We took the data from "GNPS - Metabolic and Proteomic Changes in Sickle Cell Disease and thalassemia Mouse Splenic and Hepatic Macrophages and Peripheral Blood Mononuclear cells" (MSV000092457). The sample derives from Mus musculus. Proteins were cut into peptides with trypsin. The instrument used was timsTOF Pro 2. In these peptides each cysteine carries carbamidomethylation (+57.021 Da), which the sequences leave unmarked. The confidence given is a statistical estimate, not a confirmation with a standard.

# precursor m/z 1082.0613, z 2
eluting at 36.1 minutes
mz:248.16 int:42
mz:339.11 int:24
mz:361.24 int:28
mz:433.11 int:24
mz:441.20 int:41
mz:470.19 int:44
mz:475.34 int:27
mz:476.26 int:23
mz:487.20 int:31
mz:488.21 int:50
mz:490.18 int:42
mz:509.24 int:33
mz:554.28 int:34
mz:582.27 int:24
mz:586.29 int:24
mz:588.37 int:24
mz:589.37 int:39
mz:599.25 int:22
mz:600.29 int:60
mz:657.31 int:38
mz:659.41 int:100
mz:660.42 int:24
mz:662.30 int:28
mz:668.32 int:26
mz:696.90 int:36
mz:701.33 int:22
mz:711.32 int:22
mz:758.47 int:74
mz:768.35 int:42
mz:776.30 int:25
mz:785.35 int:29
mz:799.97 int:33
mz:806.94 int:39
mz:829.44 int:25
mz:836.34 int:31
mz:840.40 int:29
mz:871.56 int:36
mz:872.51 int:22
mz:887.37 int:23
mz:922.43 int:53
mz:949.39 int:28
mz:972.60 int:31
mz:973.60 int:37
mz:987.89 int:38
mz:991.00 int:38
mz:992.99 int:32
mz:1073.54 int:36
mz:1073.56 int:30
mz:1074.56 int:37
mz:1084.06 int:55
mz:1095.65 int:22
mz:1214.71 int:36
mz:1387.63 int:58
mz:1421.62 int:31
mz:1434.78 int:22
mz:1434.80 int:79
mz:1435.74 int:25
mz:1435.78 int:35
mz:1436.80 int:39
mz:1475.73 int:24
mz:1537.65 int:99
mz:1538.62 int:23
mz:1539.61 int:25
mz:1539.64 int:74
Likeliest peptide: ELEDLEGYQNTIVAGGLITK
How sure: very high
Elemental formula: C95H155N23O34; Monoisotopic mass: 2162.1107 Da; Mass error: -1.2 ppm; Bonds covered: 11 of 19; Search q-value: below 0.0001; Protein's organism: Mus musculus; Observed mass: 2162.108 Da; Residues whose order the peaks leave open: E1-D4, G7-Y8, Q9-N10, G15-L17, T19-K20
Annotated peaks:
ion	m/z
y7	659.41
y14	1434.80
y8	758.47
b5	600.29
b12-H2O	1387.63
y2	248.16
b7-H2O	768.35
y10 13C	973.60
y12	1214.71
parent-NH3++	1073.54
y9	871.56
y10	972.60
b4	487.20
y3	361.24
y6	588.37
b5-H2O	582.27
b6-H2O	711.32